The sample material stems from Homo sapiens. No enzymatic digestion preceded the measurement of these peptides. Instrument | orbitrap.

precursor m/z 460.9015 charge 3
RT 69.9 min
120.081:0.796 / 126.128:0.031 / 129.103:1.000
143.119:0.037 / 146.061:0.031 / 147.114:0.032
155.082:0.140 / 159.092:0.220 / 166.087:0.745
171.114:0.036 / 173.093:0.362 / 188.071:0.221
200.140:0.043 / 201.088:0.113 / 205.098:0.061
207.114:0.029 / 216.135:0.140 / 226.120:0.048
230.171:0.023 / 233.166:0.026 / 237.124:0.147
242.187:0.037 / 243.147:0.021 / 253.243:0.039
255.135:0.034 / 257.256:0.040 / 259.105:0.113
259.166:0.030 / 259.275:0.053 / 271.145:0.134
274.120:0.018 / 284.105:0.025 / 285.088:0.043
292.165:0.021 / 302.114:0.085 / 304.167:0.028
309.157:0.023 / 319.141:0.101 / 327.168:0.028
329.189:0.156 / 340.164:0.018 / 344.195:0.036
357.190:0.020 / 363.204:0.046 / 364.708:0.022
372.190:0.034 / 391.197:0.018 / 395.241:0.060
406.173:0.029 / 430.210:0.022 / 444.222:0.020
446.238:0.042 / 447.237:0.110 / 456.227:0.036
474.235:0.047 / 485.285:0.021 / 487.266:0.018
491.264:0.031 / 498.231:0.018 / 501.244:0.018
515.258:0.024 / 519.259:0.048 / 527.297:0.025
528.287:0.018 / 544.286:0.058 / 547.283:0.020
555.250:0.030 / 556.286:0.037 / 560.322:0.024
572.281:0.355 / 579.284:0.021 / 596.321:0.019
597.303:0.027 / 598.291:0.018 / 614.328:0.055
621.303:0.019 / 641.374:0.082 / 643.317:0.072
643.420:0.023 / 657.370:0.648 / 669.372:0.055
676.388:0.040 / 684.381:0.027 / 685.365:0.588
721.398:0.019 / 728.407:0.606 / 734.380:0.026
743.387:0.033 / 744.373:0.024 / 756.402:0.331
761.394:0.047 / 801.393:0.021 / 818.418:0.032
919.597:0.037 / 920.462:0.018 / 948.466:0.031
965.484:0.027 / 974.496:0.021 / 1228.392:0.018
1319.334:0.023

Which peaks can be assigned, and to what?
205.098: y1 +W
319.141: y2 +N
447.237: y3 +K
560.322: y4 +I
818.418: y7 +SGN
965.484: y8 +F
201.088: b2 +AE
302.114: y2-NH3
430.210: y3-NH3
801.393: y7-NH3
948.466: y8-NH3
173.093: a2
259.105: internal SGN
363.204: internal SKF
372.190: internal SGNI
406.173: internal FSGN
120.081: imm. F
159.092: imm. W

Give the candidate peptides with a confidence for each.
AESKFSGNIKNW (confidence 85%); alternatively AESKFGSNIKNW (confidence 15%)
These differ by one swap of neighbours.
Another precursor seems to contribute: AERSAGLAF, 2+, precursor 461.24. Ions: y1 166.087, y2 237.124, b3 357.190, b4 444.222, b5 515.258, b6 572.281, b7 685.365, y7 721.398, b8 756.402